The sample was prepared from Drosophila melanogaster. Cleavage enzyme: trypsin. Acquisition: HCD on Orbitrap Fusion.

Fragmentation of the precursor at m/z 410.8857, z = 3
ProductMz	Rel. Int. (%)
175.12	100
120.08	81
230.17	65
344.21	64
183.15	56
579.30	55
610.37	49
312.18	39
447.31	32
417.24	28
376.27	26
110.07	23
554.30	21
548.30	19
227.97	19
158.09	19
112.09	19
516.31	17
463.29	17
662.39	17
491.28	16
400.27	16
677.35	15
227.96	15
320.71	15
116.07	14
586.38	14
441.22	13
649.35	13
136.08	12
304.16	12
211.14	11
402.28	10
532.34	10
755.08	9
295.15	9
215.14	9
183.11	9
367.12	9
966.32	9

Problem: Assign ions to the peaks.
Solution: y1 +R at 175.12, y2 +H at 312.18, y3 +E at 441.22, y4 +L at 554.30, b1 +[TMT6plex]-N at 344.21, b2 +F at 491.28, b3 +G at 548.30, b4 +E at 677.35, y1-NH3 at 158.09, y2-NH3 at 295.15, a2 at 463.29, a4 at 649.35, Imm-H at 110.07, Imm-R-NH3 at 112.09, Imm-F at 120.08, tag ion at 230.17

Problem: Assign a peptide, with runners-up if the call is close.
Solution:
1. [TMT6plex]-NFGELEHR: high, 99%

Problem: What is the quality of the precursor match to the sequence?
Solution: The calculated m/z is 410.8858, so the error is -0.2 ppm.

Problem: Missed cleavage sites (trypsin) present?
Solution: Missed sites: 0.

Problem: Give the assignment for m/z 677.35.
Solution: m/z 677.35 is assigned as b4, that is, the first 4 residues (NFGE), charge 1+.